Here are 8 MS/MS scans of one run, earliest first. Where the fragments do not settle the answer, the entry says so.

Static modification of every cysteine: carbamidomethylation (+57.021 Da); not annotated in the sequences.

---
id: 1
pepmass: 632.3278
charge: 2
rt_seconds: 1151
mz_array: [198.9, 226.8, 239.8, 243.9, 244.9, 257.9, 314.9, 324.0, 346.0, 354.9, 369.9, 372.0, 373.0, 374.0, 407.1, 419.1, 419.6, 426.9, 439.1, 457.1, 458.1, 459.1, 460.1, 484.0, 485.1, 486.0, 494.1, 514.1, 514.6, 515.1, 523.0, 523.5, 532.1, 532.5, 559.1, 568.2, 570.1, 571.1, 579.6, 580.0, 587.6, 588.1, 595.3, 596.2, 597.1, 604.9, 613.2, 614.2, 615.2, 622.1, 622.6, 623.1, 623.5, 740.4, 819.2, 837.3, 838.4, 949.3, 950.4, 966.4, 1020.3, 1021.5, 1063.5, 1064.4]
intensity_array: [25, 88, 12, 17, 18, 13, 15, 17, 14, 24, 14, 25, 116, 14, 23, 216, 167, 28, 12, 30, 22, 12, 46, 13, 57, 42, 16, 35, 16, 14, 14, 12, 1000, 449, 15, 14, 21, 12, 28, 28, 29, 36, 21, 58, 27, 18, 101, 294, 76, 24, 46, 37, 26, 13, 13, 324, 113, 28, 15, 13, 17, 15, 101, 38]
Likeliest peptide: AEPEPPKAEAPK, 0.80
Marked peaks:
y2-NH3+: 226.8
y8++: 419.1
b4+: 426.9
y10++: 532.1
p-H2O++: 623.1
y8+: 837.3
y8+ isotope: 838.4
y10+: 1063.5
y10+ isotope: 1064.4

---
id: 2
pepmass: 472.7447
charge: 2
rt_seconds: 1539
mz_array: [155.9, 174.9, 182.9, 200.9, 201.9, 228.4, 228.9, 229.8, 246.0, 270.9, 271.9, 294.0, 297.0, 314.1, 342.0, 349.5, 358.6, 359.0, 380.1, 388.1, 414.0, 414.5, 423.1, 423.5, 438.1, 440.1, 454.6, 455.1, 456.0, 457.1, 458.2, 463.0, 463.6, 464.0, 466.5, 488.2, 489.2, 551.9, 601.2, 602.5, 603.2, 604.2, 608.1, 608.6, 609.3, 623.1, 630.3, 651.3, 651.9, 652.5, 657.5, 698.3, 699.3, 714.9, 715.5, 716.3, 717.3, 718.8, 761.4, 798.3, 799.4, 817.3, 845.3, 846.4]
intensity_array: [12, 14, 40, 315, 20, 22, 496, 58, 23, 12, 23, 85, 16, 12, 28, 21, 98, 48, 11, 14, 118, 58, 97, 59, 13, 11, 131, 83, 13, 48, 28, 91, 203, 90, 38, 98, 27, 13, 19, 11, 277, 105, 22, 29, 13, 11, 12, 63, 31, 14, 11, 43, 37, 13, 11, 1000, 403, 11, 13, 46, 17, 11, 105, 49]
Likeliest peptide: VEIDGHFK, 0.95
PTMs: none; Chemical formula: C43H65N11O13; Bond coverage: 6 of 7; Order taken from the database: G5-H6
Marked peaks:
a2+: 200.9
b2+: 228.9
y2+: 294.0
b3+: 342.0
y6++: 358.6
y7++: 423.1
b4+: 457.1
p-H2O++: 463.6
y4+: 488.2
y4+ isotope: 489.2
y5+: 603.2
y5+ isotope: 604.2
b6+: 651.3
y6-H2O+: 698.3
y6+: 716.3
y6+ isotope: 717.3
b7+: 798.3
b7+ isotope: 799.4
y7+: 845.3
y7+ isotope: 846.4

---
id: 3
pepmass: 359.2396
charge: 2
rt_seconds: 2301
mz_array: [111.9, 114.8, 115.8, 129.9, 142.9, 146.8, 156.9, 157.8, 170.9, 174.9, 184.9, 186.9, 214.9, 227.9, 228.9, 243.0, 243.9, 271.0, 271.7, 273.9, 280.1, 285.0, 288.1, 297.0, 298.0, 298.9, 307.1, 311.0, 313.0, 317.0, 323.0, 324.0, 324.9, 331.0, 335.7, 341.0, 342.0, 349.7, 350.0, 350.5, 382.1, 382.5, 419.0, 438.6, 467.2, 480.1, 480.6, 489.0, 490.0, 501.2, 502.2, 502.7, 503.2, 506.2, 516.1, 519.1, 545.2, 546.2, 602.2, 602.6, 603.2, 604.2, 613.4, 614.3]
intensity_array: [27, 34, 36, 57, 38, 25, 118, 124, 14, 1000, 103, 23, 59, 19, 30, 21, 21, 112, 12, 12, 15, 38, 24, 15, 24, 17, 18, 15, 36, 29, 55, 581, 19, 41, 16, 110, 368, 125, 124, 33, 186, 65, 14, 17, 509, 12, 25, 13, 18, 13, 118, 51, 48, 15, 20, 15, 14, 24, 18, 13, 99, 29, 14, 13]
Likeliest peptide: none found

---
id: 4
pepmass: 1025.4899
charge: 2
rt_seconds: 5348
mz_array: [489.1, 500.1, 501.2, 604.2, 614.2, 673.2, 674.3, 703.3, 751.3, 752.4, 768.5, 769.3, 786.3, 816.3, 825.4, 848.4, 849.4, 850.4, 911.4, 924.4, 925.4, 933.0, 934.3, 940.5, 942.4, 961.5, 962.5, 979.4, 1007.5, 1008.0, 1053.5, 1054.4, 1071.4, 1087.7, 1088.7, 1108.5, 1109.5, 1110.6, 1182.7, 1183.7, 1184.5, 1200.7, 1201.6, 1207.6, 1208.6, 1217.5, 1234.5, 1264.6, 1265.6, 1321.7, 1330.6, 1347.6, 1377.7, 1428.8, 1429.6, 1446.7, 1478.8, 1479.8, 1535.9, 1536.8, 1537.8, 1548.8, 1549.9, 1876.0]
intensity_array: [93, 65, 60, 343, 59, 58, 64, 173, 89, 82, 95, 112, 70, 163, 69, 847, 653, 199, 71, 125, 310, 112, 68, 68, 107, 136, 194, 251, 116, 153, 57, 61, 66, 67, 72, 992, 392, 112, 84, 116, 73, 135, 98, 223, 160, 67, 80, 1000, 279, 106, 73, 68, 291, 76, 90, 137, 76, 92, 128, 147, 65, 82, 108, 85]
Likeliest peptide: none found

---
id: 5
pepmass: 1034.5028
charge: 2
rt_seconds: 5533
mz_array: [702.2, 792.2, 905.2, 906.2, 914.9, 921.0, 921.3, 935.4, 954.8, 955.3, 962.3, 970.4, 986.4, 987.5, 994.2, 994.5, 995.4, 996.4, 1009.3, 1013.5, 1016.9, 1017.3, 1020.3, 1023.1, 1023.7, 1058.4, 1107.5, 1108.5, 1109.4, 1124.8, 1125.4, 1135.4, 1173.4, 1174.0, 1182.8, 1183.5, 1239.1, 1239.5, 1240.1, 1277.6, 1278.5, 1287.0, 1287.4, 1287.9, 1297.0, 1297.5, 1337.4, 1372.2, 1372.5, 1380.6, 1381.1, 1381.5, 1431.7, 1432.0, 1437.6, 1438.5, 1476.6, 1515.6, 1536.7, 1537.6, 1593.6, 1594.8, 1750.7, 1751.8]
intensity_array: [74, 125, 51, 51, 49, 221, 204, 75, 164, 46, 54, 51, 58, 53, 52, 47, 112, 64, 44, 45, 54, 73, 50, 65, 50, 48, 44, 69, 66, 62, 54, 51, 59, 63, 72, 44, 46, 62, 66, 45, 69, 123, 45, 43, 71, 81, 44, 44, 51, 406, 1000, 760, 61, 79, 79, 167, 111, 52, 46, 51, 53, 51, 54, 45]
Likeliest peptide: no peptide assigned

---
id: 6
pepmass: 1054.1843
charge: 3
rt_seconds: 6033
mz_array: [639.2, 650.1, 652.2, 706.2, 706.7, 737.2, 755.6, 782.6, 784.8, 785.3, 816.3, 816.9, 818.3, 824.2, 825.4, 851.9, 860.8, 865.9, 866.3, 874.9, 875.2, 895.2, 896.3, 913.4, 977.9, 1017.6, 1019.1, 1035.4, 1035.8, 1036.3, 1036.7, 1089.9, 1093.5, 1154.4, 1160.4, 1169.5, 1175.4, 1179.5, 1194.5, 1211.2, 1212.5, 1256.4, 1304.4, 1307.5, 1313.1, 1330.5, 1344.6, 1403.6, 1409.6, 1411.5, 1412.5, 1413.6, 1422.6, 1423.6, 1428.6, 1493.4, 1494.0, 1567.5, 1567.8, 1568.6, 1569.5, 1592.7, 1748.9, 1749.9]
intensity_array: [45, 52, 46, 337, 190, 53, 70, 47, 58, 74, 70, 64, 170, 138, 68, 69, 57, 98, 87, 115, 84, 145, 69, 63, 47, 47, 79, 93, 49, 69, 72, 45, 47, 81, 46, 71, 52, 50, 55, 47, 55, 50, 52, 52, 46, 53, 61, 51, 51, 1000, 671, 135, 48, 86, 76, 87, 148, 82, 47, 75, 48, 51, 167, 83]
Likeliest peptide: no reliable match

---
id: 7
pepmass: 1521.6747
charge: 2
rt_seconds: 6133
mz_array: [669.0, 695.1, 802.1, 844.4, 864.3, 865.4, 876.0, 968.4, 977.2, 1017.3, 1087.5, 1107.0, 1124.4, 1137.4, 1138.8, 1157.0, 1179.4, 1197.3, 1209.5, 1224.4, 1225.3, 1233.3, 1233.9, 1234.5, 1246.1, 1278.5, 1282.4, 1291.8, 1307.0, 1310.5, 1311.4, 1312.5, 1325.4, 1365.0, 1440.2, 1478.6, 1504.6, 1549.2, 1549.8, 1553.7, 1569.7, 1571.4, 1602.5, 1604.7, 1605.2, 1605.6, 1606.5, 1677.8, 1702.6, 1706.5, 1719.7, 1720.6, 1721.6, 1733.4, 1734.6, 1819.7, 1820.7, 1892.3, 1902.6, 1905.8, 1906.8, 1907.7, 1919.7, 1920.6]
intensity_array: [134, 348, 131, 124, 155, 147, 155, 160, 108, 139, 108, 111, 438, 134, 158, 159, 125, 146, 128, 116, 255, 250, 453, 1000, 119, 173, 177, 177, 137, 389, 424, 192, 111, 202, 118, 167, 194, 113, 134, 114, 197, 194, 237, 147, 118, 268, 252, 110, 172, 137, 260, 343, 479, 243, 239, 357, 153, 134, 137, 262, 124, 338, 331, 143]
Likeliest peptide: GVASFDPGNEYSVDYMWGTTGIGYNVDK, 0.90
PTMs: none; Chemical formula: C136H192N32O46S; Bond coverage: 8 of 27; Order taken from the database: G1-D6, P7-Y11, Y15-M16, G18-I22, G23-K28
Marked peaks:
y6+: 695.1
y11+: 1124.4
b11+: 1137.4
b12+: 1224.4
y22++: 1233.9
y12+: 1310.5
y14+: 1604.7
y15+: 1719.7
y15+ isotope: 1720.6
y17+: 1905.8
y17+ isotope: 1906.8

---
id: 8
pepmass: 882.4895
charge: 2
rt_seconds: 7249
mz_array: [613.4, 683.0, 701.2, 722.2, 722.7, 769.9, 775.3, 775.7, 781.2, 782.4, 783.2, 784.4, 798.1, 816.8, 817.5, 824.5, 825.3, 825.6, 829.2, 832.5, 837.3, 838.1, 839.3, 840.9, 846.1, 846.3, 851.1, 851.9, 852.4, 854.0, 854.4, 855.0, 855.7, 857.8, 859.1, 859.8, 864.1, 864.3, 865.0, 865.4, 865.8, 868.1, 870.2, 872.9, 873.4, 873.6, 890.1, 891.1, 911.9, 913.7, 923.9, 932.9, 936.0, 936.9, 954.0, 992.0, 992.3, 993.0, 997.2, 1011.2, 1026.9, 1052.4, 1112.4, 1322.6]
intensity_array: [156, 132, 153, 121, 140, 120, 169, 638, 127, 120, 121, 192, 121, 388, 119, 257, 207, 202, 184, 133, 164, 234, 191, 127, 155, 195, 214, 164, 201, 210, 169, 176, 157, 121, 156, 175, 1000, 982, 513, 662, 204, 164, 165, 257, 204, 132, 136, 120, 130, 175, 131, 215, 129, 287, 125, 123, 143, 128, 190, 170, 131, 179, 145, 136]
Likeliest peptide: no confident match

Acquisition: Taxonomy: Rhizobium cf. leguminosarum. Whole-cell lysates in SDS buffer, acetone precipitation, urea/thiourea resuspension, TCEP reduction, chloroacetamide alkylation, overnight trypsin digestion, C18 StageTip cleanup; label-free DDA on LTQ Orbitrap Elite. Sample conditions: material: whole cell lysate; treatment: sulfoquinovose. Protein digestion was performed with trypsin. Run on LTQ Orbitrap Elite, fragmented with CID. Fragments were measured at unit resolution, so match them within 0.5 m/z.